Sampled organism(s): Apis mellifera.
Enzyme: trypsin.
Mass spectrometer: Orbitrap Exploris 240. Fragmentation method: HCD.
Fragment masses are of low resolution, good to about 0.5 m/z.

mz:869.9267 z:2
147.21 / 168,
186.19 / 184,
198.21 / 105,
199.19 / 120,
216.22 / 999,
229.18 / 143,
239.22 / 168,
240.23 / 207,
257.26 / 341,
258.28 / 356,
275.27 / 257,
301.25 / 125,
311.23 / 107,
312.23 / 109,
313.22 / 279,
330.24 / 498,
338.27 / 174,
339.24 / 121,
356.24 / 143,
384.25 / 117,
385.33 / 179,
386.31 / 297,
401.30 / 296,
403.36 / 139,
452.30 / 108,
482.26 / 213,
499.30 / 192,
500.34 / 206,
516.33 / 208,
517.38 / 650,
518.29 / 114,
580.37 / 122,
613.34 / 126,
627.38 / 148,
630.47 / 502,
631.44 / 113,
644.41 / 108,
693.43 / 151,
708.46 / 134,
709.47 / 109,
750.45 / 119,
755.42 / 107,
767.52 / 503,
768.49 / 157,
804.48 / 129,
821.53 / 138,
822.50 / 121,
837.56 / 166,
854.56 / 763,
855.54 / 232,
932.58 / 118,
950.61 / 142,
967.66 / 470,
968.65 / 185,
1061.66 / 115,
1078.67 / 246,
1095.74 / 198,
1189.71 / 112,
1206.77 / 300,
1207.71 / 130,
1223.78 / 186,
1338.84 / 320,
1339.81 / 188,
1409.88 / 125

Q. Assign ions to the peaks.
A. {"y(1)": 147.21, "y(2)": 275.27, "y(3)": 403.36, "y(4)": 517.38, "y(5)": 630.47, "y(6)": 767.52, "y(7)": 854.56, "y(8)": 967.66, "y(9)": 1095.74, "y(10)": 1223.78, "y(11)": 1338.84, "y(12)": 1409.88, "b(2)": 216.22, "b(3)": 330.24, "b(4)": 401.30, "b(5)": 516.33, "b(6)": 644.41, "y(2)-18": 257.26, "y(2)-17": 258.28, "y(3)-18": 385.33, "y(3)-17": 386.31, "y(4)-17": 500.34, "y(6)-17": 750.45, "y(7)-17": 837.56, "y(8)-17": 950.61, "y(9)-17": 1078.67, "y(10)-17": 1206.77, "b(2)-18": 198.21, "b(2)-17": 199.19, "b(3)-18": 312.23, "b(3)-17": 313.22, "b(4)-17": 384.25, "b(5)-17": 499.30, "b(6)-17": 627.38, "b(7)-17": 755.42, "y(4) 13C": 518.29, "y(5) 13C": 631.44, "y(6) 13C": 768.49, "y(7) 13C": 855.54, "y(8) 13C": 968.65, "y(10)-17 13C": 1207.71, "y(11) 13C": 1339.81}

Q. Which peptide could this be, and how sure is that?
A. TNNADQQLSHLNQQK (99%)

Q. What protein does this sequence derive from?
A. Bee antiviral protein-1 (bap-1, A0A222LPT2), residues 838 to 852; it is shared, with other genes numbering 1.

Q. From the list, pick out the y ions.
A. y1, y2, y3, y4, y5, y6, y7, y8, y9, y10, y11 and y12.

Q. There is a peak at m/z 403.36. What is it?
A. The signal at m/z 403.36 corresponds to y(3), namely the last 3 residues (QQK), charge 1+.

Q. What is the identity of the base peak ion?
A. At m/z 216.22 the ion is b(2), which denotes the first 2 residues (TN), charge 1+.